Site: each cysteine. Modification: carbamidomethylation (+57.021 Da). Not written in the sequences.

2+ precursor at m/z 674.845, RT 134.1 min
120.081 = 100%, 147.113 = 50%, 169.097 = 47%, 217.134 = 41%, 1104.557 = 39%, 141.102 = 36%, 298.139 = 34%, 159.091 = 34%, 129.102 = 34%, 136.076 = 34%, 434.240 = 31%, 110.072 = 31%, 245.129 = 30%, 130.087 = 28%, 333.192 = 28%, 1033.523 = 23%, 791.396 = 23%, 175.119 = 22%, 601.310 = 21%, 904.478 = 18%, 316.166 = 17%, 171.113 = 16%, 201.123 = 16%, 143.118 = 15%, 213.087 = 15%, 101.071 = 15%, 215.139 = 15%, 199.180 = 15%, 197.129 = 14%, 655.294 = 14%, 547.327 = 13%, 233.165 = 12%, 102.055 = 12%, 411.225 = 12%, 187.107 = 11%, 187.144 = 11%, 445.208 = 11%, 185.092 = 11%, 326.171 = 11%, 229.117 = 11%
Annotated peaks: immonium E 102.055 | immonium F 120.081 | y1-H2O 129.102 | y1-NH3 130.087 | int. PA-CO 141.102 | y1 147.113 | immonium W 159.091 | int. PA 169.097 | int. IT-CO 187.144 | int. IT-H2O 197.129 | int. DI-CO 201.123 | int. IT 215.139 | a2 217.134 | int. DI 229.117 | b2 245.129 | int. PAE 298.139 | b3 316.166 | y2 333.192 | int. PAEI 411.225 | y3 434.240 | b4 445.208 | y4 547.327 | y10(2+) 601.310 | int. PAEIED 655.294 | y6 791.396 | y7 904.478 | y8 1033.523 | y9 1104.557
Top hit: FPAEIEDITWK
Assignment confidence: very high
Elemental formula: C64H93N13O19 | Calculated monoisotopic mass: 1347.6711 Da | Matched intensity: 79% | Backbone bonds with an ion: 9 of 10 | Protein: CS domain-containing protein (CELE_Y73B6BL.27, Q9GUE9) | Position in protein: 93-103 | Protein's organism: Caenorhabditis elegans | Precursor neutral mass: 1347.675 Da

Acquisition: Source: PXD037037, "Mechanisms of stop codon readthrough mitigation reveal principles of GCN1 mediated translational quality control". The study covers Caenorhabditis elegans and Homo sapiens. Proteins were subjected to digestion with trypsin. Setup: Q Exactive HF, HCD.